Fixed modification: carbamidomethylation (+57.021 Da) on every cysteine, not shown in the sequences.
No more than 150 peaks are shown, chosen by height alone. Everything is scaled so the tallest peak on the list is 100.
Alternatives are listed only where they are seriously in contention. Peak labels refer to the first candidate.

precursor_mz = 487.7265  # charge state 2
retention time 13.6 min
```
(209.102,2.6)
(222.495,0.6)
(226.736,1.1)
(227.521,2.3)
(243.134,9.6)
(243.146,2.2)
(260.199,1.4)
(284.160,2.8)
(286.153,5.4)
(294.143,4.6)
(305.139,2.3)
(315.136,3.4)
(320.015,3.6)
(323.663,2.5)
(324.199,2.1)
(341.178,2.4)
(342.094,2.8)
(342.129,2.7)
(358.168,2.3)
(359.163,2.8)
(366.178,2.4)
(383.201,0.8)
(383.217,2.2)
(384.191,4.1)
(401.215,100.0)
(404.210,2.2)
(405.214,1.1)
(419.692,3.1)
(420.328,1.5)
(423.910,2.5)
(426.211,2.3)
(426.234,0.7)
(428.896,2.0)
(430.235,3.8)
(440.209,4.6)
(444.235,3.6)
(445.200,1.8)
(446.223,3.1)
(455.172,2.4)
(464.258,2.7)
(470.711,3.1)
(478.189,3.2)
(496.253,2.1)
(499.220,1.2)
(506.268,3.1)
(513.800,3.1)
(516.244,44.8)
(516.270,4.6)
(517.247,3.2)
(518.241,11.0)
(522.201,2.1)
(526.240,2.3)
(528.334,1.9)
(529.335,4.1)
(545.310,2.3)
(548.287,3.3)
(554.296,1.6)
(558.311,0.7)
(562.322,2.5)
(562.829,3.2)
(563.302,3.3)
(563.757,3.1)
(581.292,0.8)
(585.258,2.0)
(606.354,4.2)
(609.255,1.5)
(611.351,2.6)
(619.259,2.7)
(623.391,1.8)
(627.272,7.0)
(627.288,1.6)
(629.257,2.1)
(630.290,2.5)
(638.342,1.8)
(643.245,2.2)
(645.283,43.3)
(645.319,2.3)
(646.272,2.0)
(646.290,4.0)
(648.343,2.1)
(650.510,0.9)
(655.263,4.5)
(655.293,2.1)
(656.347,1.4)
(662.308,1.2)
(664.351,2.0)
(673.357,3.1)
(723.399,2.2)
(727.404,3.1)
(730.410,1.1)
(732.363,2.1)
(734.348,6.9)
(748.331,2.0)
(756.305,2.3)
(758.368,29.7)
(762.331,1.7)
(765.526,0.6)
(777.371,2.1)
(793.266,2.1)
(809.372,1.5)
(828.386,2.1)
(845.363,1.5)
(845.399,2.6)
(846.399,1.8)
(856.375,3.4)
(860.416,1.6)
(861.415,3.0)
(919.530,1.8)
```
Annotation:
401.215,y3
516.244,y4
645.283,y5
758.368,y6
845.399,y7
286.153,y2-H2O
383.201,y3-H2O
384.191,y3-NH3
627.272,y5-H2O
243.134,internal LE
342.129,internal EDP
517.247,y4 M+1
646.290,y5 M+1
846.399,y7 M+1
Interpretation: ESLEDPER
How sure: 99%
Modifications: none | Formula: C39H63N11O18 | Calculated mass: 973.4353 Da | Share of listed intensity explained: 53% | Cleavages seen: 5 of 7 | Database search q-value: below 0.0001 | From protein: Dihydrolipoyllysine-residue succinyltransferase component of 2-oxoglutarate dehydrogenase complex (sucB, Q57AX6) | Protein positions: 396-403 | Organism: Brucella abortus | Observed mass: 973.438 Da | Residues the ladder does not order: P6-R8

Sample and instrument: The material is from Brucella abortus. Sample conditions: material: cell lysate; extract: Strep-tag affinity pull-down of MpcA (MagStrep XT beads). The proteins had been digested by trypsin. Instrument used: timsTOF Pro.